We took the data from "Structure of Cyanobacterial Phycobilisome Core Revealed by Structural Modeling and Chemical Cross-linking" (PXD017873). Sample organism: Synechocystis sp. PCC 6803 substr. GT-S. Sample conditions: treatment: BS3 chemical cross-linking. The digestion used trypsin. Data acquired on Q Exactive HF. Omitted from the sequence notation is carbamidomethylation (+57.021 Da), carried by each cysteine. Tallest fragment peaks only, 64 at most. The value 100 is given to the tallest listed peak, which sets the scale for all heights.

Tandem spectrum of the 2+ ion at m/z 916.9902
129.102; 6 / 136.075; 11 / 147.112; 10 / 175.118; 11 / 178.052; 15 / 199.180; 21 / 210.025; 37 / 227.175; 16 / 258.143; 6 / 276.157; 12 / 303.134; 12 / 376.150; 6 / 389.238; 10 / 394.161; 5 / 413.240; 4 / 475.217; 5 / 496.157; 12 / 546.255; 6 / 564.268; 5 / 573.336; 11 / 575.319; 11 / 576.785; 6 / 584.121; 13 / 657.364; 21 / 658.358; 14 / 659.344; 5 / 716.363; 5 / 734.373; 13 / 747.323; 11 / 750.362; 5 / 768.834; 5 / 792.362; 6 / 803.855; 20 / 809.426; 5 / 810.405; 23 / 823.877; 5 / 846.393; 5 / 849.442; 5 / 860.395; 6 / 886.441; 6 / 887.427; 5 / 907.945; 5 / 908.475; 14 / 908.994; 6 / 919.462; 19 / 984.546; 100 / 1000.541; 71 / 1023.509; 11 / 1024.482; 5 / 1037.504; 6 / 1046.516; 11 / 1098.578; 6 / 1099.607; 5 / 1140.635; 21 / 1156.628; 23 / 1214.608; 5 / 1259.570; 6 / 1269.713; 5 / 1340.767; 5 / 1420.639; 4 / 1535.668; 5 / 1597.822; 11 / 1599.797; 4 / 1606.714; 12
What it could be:
  ETYVALGVP[+15.9949]GASVAAGVQK - 0.35
Measured neutral mass: 1831.966 Da
Fragment matches:
129.102; 6 [y1-H2O] / 136.075; 11 [imm(Y)] / 147.112; 10 [y1] / 175.118; 11 [unassigned] / 178.052; 15 [unassigned] / 199.180; 21 [unassigned] / 210.025; 37 [unassigned] / 227.175; 16 [unassigned] / 258.143; 6 [y2-NH3] / 276.157; 12 [unassigned] / 303.134; 12 [unassigned] / 376.150; 6 [b3-H2O] / 389.238; 10 [unassigned] / 394.161; 5 [b3] / 413.240; 4 [unassigned] / 475.217; 5 [b4-H2O] / 496.157; 12 [unassigned] / 546.255; 6 [b5-H2O] / 564.268; 5 [b5] / 573.336; 11 [y6] / 575.319; 11 [unassigned] / 576.785; 6 [unassigned] / 584.121; 13 [unassigned] / 657.364; 21 [unassigned] / 658.358; 14 [unassigned] / 659.344; 5 [b6-H2O] / 716.363; 5 [b7-H2O] / 734.373; 13 [b7] / 747.323; 11 [unassigned] / 750.362; 5 [unassigned] / 768.834; 5 [unassigned] / 792.362; 6 [unassigned] / 803.855; 20 [unassigned] / 809.426; 5 [unassigned] / 810.405; 23 [unassigned] / 823.877; 5 [unassigned] / 846.393; 5 [unassigned] / 849.442; 5 [unassigned] / 860.395; 6 [unassigned] / 886.441; 6 [unassigned] / 887.427; 5 [unassigned] / 907.945; 5 [unassigned] / 908.475; 14 [p-NH3^2] / 908.994; 6 [unassigned] / 919.462; 19 [unassigned] / 984.546; 100 [unassigned] / 1000.541; 71 [y11] / 1023.509; 11 [unassigned] / 1024.482; 5 [unassigned] / 1037.504; 6 [unassigned] / 1046.516; 11 [unassigned] / 1098.578; 6 [unassigned] / 1099.607; 5 [y12] / 1140.635; 21 [unassigned] / 1156.628; 23 [y13] / 1214.608; 5 [unassigned] / 1259.570; 6 [unassigned] / 1269.713; 5 [y14] / 1340.767; 5 [y15] / 1420.639; 4 [unassigned] / 1535.668; 5 [unassigned] / 1597.822; 11 [unassigned] / 1599.797; 4 [unassigned] / 1606.714; 12 [unassigned]